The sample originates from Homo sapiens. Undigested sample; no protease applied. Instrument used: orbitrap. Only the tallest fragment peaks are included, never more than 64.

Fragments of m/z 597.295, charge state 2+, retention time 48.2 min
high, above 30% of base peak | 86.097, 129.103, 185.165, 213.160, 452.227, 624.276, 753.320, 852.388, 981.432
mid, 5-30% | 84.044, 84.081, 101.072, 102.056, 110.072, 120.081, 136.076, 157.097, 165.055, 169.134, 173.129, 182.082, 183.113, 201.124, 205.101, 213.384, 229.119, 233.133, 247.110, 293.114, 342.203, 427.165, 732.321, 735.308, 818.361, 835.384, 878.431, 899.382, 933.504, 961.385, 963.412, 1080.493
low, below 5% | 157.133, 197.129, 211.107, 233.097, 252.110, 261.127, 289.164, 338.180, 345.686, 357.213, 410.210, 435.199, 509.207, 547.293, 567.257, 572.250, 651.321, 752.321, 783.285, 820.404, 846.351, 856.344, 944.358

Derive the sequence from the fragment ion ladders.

The neutral mass is 1192.575 Da for the 2+ precursor at m/z 597.295.

The y series goes from the C-terminus, and its starting value is water plus a proton (19.018):
y1 182.082: +163.064 = Y
y2 338.180: +156.098 = R
y3 452.227: +114.047 = N
y4 567.257: +115.030 = D
y5 624.276: +57.019 = G
y6 753.320: +129.044 = E
y7 852.388: +99.068 = V
y8 981.432: +129.044 = E
y9 1080.493: +99.061 = V
Mass difference, last y ion to MH+: 113.09 = L/I

b ions: N-terminus first, starting mass one proton (1.007):
b2 213.160: +212.153 = a mass that would fit L/I + V
b3 342.203: +129.043 = E

With a calculated mass of 1192.572 Da, LVEVEGDNRY is the matched peptide. The steps do not tell L from I, so the letters chosen there are not shown by the ladders.

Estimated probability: 0.99
Peak identities: 185.165 -> a2, 981.432 -> y8, 753.320 -> y6, 452.227 -> y3, 213.160 -> b2, 852.388 -> y7, 86.097 -> imm. L/I, 624.276 -> y5, 136.076 -> imm. Y, 342.203 -> b3, 201.124 -> int(VE-CO), 182.082 -> y1, 229.119 -> int(VE), 963.412 -> y8-H2O, 84.044 -> imm. E-H2O, 102.056 -> imm. E, 1080.493 -> y9, 735.308 -> y6-H2O, 435.199 -> y3-NH3, 211.107 -> int(VE-H2O), 567.257 -> y4, 338.180 -> y2